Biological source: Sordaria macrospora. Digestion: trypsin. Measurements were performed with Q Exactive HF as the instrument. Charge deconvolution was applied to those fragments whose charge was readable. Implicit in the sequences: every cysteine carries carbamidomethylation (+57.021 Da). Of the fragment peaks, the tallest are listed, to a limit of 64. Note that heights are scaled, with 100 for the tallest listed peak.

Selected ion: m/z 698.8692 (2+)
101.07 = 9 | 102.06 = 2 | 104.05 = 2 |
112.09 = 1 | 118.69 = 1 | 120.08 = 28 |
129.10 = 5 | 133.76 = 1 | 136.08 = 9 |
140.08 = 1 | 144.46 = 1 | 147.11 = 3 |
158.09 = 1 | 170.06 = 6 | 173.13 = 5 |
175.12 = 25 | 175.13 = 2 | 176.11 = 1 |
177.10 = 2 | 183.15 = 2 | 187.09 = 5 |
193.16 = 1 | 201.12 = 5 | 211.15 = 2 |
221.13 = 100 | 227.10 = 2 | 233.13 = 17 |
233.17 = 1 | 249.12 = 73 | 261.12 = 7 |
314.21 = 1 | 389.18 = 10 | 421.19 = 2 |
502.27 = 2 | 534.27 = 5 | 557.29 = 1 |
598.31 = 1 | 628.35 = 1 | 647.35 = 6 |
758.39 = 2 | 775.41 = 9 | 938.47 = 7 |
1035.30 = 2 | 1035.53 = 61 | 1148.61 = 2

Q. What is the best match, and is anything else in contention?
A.
1. TFIPYQLLMDR - almost certain

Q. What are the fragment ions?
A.
* 101.07 = imm(Q)
* 104.05 = imm(M)
* 112.09 = imm(R-NH3)
* 120.08 = imm(F)
* 136.08 = imm(Y)
* 158.09 = y(1)-NH3
* 175.12 = y(1)
* 183.15 = internal IP-CO
* 211.15 = internal IP
* 221.13 = a(2)
* 233.13 = internal PY-CO
* 249.12 = b(2)
* 261.12 = internal PY
* 389.18 = internal PYQ
* 421.19 = y(3)
* 502.27 = internal IPYQ
* 534.27 = y(4)
* 647.35 = y(5)
* 758.39 = y(6)-NH3
* 775.41 = y(6)
* 938.47 = y(7)
* 1035.53 = y(8)
* 1148.61 = y(9)

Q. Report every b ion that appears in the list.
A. b2.

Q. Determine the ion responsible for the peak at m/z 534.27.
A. The ion observed at m/z 534.27 is y(4). It represents the last 4 residues (LMDR), charge 1+.